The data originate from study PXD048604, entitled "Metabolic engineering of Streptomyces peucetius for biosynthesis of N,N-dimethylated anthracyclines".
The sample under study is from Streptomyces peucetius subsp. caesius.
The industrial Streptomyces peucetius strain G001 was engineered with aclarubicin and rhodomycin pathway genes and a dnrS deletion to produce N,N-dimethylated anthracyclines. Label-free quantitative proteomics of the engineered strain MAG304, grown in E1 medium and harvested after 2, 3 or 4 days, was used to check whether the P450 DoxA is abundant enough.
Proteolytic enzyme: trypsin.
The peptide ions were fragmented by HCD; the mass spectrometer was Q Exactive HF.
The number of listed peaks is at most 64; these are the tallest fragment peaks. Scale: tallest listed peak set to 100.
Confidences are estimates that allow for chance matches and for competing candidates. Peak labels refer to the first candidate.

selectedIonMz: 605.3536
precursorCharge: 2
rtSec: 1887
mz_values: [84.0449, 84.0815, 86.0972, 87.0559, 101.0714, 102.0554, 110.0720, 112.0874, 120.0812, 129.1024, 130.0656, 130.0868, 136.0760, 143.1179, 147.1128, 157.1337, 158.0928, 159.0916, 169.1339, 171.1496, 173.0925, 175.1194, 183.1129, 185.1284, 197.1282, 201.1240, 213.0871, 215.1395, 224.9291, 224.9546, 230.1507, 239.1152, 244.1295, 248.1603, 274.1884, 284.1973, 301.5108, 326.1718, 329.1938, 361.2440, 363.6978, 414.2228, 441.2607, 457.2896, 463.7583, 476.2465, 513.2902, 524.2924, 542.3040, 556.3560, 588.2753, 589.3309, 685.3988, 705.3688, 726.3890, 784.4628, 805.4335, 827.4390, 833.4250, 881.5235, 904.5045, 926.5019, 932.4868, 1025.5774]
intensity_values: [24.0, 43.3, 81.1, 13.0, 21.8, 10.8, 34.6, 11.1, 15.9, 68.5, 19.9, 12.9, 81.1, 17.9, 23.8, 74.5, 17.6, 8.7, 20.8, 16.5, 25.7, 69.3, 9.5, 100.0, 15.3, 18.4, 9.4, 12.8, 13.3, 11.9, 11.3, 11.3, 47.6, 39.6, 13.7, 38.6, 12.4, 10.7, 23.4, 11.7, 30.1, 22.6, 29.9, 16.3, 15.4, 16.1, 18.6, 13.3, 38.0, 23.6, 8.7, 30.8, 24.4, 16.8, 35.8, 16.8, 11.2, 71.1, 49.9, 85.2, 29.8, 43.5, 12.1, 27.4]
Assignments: y1 +R (175.1194), y4 +ETA (476.2465), y5 +L (589.3309), y6 +H (726.3890), y6++ (363.6978), y7 +T (827.4390), y7++ (414.2228), y8 +V (926.5019), y8++ (463.7583), y9 +V (1025.5774), y9++ (513.2902), b2 +AI (185.1284), b3 +V (284.1973), y1-NH3 (158.0928), y3-H2O (329.1938), a2 (157.1337), internal-TA (173.0925), internal-VT-H2O (183.1129), internal-VT (201.1240), internal-TH (239.1152), immonium E-H2O (84.0449), immonium L/I (86.0972), immonium E (102.0554), immonium H (110.0720), immonium R-NH3 (112.0874)
Possible identities:
1) AIVVTHLETAR [very high, 99%]
Modified residues: none; Elemental formula: C53H92N16O16; Monoisotopic mass: 1208.6877 Da; Error: +4.1 ppm; Bonds covered: 7 of 10; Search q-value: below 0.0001; Protein match: Elongation factor G-like protein EF-G2 (OGH68_06285, A0ABY6IHC0); Neutral mass: 1208.693 Da
Another precursor seems to contribute: RVGGATYQVPVEVKPGR/3 at m/z 605.01, with b5 (441.2607), y4 (457.2896), b6 (542.3040), y5 (556.3560), y6 (685.3988), b7 (705.3688), y7 (784.4628), b8 (833.4250), y8 (881.5235)